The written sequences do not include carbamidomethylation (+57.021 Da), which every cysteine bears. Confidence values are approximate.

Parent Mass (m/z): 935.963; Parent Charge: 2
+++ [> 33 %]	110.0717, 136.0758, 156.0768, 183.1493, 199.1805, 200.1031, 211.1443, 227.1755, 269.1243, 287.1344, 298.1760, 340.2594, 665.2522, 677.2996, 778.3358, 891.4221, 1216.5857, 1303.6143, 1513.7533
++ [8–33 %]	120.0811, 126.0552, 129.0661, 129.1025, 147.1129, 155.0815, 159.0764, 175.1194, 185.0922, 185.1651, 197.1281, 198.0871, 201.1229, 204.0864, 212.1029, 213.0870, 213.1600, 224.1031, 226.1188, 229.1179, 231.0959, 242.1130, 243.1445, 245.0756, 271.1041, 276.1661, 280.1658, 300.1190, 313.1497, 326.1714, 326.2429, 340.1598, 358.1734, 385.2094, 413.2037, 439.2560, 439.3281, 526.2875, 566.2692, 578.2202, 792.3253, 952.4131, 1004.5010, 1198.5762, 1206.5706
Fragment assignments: 110.0717 Imm-H | 129.0661 b2 | 136.0758 Imm-Y | 156.0768 y1 | 200.1031 b3 | 271.1041 y2 | 280.1658 int(SPI-18) | 287.1344 int(GAAS) | 298.1760 int(SPI) | 300.1190 int(SPD) | 326.1714 int(PDI) | 340.1598 b5-18 | 340.2594 int(IIL) | 358.1734 b5 | 385.2094 int(SPIS) | 413.2037 int(ISPD) | 439.2560 int(PDII) | 578.2202 y5 | 665.2522 y6 | 778.3358 y7 | 891.4221 y8 | 1004.5010 y9 | 1198.5762 y11-18 | 1216.5857 y11 | 1303.6143 y12 | 1513.7533 y14
Likeliest peptide: AGAASPISPDIILSGSYDH (85%); alternatively AGASAPISPDIILSGSYDH (10%)
The order of two neighbouring residues is in doubt.
Mods: none; Molecular formula: C82H127N21O29; Matched intensity: 49%; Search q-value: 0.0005; Species: Spodoptera frugiperda; Stretches of unproven order: A1-G2, A4-S5, P6-I7, P9-D10, G15-Y17

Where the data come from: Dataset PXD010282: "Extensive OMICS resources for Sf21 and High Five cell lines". Species listed for the study: Spodoptera frugiperda and Trichoplusia ni. Sample conditions: strain: Sf21; material: cells; extract: tryptic peptides, high pH reversed-phase prefractionated; method: MaxQuant Andromeda peak list, HCD FTMS. The protein sample was treated with trypsin for digestion. Fragment peaks have been charge-reduced to 1+ wherever their charge could be determined.